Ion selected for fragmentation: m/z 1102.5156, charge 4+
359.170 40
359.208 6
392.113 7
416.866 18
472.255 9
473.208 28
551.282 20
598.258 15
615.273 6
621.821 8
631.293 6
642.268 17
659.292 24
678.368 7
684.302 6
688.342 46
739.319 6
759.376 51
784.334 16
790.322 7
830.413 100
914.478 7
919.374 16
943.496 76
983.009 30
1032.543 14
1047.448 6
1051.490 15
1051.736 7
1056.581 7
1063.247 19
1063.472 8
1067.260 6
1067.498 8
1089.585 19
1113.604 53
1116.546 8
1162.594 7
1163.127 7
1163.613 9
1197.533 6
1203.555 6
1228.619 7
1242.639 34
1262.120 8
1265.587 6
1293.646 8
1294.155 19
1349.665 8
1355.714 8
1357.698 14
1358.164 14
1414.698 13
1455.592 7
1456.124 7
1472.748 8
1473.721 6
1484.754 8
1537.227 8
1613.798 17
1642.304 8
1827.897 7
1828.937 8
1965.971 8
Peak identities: y(7) 830.41, y(8) 943.50, y(10) 1113.60, y(6) 759.38, y(5) 688.34, PFN internal 359.17, y(11) 1242.64, y(17)++ 983.01, PFNNW internal 659.29, y(4) 551.28, y(22)++ 13C 1294.16, y(14) 1613.80, b(7)-NH3 784.33, b(6)-NH3 598.26, y(18)++ 1032.54, y(23)++ 1357.70, y(8)++ 472.26, y(13) 1484.75, y(12) 1355.71, y(11)++ 621.82, y(22)++ 1293.65, y(12)++ 678.37, y(9) 1056.58, y(16)++ 914.48
Match: AAPFNNWM(+15.99)EGAMEDLQDM(+15.99)FIVHTIEEIEGLIAAHEQFK
ID confidence: doubtful, 35%
Alternatives: AAPFNNWMEGAM(+15.99)EDLQDM(+15.99)FIVHTIEEIEGLIAAHEQFK, doubtful, 35%; AAPFNNWM(+15.99)EGAM(+15.99)EDLQDMFIVHTIEEIEGLIAAHEQFK, doubtful, 15%
Measured neutral mass: 4406.033 Da

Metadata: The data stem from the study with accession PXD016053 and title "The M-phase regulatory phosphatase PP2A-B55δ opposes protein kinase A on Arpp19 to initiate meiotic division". The sample was sourced from Xenopus laevis. Proteins were subjected to digestion with trypsin. These spectra were measured on Q Exactive Plus.